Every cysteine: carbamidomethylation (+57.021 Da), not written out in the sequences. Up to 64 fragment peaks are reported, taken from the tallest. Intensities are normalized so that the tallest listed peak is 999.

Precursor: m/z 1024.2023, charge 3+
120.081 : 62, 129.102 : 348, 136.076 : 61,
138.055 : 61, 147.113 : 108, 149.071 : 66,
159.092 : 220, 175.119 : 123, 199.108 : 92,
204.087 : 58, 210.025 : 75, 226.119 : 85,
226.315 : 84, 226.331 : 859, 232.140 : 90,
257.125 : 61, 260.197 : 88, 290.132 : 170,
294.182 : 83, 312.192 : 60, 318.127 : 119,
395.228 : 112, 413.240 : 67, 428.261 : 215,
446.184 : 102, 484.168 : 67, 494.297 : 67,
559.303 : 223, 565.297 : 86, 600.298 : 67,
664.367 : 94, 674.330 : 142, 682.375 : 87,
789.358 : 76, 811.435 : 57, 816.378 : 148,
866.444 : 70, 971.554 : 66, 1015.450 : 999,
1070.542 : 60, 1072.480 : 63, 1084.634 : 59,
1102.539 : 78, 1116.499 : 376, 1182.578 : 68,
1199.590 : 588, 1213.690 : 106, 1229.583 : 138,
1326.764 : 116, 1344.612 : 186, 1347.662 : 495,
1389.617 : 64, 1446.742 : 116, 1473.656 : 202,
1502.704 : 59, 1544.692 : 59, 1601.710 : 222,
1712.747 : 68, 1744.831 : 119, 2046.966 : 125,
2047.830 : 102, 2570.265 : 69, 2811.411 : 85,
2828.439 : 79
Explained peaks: 147.113 y1+ +K; 260.197 y2+ +L; 971.554 y8+; 1084.634 y9+ +L; 1213.690 y10+ +E; 1326.764 y11+ +L; 2828.439 y26+; 866.444 b8+; 816.378 b16++; 1744.831 b17+ +I; 2811.411 b26+; 129.102 y1-H2O+; 226.119 b2-NH3+; 1229.583 b12-NH3+
Top hit: KNPPSARN[+0.9840]GGHEADAQILELNQQLLDLK (leaning)
Precursor neutral mass: 3069.585 Da

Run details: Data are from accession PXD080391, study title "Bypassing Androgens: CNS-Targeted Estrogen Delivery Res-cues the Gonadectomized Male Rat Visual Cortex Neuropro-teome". Species: Rattus norvegicus. Recorded for this sample: strain: Brown Norway; material: visual cortex; treatment: orchiectomy. The digestion used trypsin. Note that the instrument was Orbitrap Exploris 480.